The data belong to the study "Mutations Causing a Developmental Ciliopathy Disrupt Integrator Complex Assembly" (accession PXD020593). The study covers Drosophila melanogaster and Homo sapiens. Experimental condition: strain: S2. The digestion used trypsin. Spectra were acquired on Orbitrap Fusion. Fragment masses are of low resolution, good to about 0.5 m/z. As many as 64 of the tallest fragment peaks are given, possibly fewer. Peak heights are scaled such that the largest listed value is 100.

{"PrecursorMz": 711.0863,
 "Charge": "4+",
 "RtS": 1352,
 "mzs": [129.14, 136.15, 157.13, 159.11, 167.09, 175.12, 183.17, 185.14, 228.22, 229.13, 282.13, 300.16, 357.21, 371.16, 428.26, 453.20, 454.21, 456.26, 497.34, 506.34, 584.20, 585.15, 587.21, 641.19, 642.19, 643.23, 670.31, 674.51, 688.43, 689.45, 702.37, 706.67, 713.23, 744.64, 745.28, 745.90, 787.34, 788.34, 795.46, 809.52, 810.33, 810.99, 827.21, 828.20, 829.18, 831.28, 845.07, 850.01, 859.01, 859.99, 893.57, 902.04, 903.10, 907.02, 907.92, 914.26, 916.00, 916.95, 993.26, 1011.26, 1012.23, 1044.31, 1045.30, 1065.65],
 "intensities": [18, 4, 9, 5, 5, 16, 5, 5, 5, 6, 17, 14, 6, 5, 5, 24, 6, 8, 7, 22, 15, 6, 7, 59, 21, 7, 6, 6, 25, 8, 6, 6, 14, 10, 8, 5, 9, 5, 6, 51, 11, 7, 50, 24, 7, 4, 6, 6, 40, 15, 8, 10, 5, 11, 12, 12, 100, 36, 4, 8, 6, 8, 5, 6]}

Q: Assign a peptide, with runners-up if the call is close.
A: KVEVMTVSSNYHLEVNPSDAGMYDR
Reliability: almost certain, 99%

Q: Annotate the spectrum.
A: 916.00 = b16 2+; 641.19 = y5; 809.52 = b14 2+; 827.21 = y7; 859.01 = b15 2+; 688.43 = b12 2+ or b6; 828.20 = y7 iso1; 453.20 = y3; 506.34 = y9 2+; 642.19 = y5 iso1; 175.12 = y1; 584.20 = y4; 914.26 = y8; 907.02 = b16-H2O 2+; 744.64 = b13 2+; 787.34 = b7; 157.13 = y1-H2O; 456.26 = b4; 1011.26 = y9; 587.21 = b5; 1065.65 = b19 2+; 454.21 = y3 iso1; 706.67 = parent-H2O 4+; 357.21 = b3; 1012.23 = y9 iso1; 670.31 = b6-H2O; 585.15 = y4 iso1; 788.34 = b7 iso1; 228.22 = b2; 136.15 = Imm-Y; 993.26 = y9-H2O